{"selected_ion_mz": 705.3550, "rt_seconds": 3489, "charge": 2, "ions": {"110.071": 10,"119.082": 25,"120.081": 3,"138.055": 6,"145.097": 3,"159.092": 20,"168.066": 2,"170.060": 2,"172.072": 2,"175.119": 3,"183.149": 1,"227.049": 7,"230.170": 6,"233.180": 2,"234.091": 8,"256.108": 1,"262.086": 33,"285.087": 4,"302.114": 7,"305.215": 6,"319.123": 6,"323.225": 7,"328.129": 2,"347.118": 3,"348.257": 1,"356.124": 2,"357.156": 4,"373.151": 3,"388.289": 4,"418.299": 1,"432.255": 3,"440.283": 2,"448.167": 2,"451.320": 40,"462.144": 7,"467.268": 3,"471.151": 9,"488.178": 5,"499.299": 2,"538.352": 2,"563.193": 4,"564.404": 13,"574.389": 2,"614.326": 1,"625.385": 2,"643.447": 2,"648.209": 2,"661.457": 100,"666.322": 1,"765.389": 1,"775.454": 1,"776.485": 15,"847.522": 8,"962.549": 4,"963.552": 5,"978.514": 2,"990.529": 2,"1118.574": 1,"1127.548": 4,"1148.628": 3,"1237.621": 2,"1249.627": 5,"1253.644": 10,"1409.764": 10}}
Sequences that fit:
1) TC[Carbamidomethyl]WDADPLK[TMTpro]: 0.99
Modified residues: carbamidomethylation on C2 and a TMTpro tag on K9 | Calculated monoisotopic mass: 1408.6981 Da | Precursor error: -1.9 ppm | Matched intensity: 64% | Bond coverage: 7 of 8 | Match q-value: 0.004 | Precursor neutral mass: 1408.695 Da | Stretches of unproven order: T1-C2
Fragment assignments: {"y1": 451.320, "y2": 564.404, "y3": 661.457, "y4": 776.485, "y5": 847.522, "y6": 962.549, "y7": 1148.628, "b2": 262.086, "b3": 448.167, "b4": 563.193, "y3-H2O": 643.447, "a2": 234.091, "int WD": 302.114, "int C[Carbamidomethyl]W-CO": 319.123, "int C[Carbamidomethyl]W": 347.118, "int WDA": 373.151, "int C[Carbamidomethyl]WD": 462.144, "int WDAD": 488.178, "W immonium": 159.092, "cleaved tag": 305.215, "y6 13C": 963.552}

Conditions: Species of origin: Rattus norvegicus. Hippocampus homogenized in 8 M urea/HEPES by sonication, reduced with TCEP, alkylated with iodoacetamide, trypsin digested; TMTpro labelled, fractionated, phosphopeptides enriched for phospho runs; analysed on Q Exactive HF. Enzyme: trypsin. The instrument in this experiment was Q Exactive HF.